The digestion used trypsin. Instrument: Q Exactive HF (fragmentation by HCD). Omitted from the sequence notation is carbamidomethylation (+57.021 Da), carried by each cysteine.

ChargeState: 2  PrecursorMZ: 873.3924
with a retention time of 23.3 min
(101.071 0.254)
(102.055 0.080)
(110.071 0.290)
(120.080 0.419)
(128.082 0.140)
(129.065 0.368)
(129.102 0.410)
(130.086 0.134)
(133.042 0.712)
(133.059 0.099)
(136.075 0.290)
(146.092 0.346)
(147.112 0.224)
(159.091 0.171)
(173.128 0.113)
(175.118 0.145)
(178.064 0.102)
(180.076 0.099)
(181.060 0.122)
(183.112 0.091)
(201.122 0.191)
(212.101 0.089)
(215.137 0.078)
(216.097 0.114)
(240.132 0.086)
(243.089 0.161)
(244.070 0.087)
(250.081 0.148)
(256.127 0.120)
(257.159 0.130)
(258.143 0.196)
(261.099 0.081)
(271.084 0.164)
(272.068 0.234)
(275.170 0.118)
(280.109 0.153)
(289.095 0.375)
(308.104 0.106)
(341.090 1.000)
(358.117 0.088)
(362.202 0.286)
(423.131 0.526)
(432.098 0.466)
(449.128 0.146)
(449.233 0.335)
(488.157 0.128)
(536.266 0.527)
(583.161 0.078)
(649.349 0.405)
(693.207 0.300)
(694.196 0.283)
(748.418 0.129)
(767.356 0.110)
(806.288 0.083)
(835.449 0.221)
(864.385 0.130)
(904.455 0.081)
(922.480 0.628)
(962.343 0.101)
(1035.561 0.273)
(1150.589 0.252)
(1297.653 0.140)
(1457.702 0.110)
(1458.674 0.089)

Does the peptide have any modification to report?
No modifications to list.

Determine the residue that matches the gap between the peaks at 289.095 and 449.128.
The gap is 160.033, which matches cysteine (C) with carbamidomethylation, residue mass 160.031.

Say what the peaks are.
101.07	a1
120.08	F immonium
129.10	y1-H2O
130.09	y1-NH3
133.04	C(cam) immonium
147.11	y1
173.13	internal-IS-CO
183.11	internal-IS-H2O
201.12	internal-IS
216.10	internal-SQ
257.16	y2-H2O
258.14	y2-NH3
261.10	a2
271.08	b2-H2O
272.07	b2-NH3
275.17	y2
280.11	internal-CF-CO
289.10	b2
308.10	internal-CF
362.20	y3
423.13	internal-CFD
432.10	b3-NH3
449.13	b3
449.23	y4
536.27	y5
583.16	internal-CCFD
649.35	y6
693.21	b5-H2O
694.20	b5-NH3
748.42	y7
806.29	b6-H2O
835.45	y8
864.39	p-H2O++
922.48	y9
1035.56	y10
1150.59	y11
1297.65	y12

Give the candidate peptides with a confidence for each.
QCCFDISSVLSSSQK
Certainty: near certain, 99%